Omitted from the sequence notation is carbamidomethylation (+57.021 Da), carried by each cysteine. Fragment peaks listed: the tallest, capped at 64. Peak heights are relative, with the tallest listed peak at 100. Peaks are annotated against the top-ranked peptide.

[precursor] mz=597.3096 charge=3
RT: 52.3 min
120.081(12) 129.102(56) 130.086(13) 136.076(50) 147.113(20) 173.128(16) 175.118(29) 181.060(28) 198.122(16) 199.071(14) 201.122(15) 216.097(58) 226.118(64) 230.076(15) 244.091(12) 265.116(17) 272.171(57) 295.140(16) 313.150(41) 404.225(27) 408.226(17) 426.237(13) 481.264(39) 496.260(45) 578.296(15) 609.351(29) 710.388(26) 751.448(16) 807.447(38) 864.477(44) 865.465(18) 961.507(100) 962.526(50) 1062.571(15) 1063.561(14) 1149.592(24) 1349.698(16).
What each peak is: 175.118 is y1 +R | 272.171 is y2 +P | 496.260 is y4 +SH | 609.351 is y5 +L | 710.388 is y6 +T | 807.447 is y7 +P | 404.225 is y7++ | 864.477 is y8 +G | 961.507 is y9 +P | 481.264 is y9++ | 1062.571 is y10 +T | 1149.592 is y11 +S | 1349.698 is y13 +SL | 216.097 is b2 +SQ | 313.150 is b3 +P | 199.071 is b2-NH3 | 295.140 is b3-H2O | 173.128 is SL-CO internal | 198.122 is QP-CO internal | 201.122 is SL internal | 226.118 is QP internal
Possible sequences:
1) SQPQSLSTPGPTLSHPR (confidence 99%)
PTMs: none | Calculated monoisotopic mass: 1788.9119 Da | Precursor error: -2.7 ppm | Explained intensity: 67% | Protein match: Vinexin (Sorbs3, A6HTJ5) | Measured neutral mass: 1788.907 Da | Stretches of unproven order: S1-Q2, S5-L6, S14-H15

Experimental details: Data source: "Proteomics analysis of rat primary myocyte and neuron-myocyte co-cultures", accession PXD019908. The biological source of the sample is Rattus norvegicus. The enzyme used for digestion was trypsin. The instrument in this experiment was Q Exactive.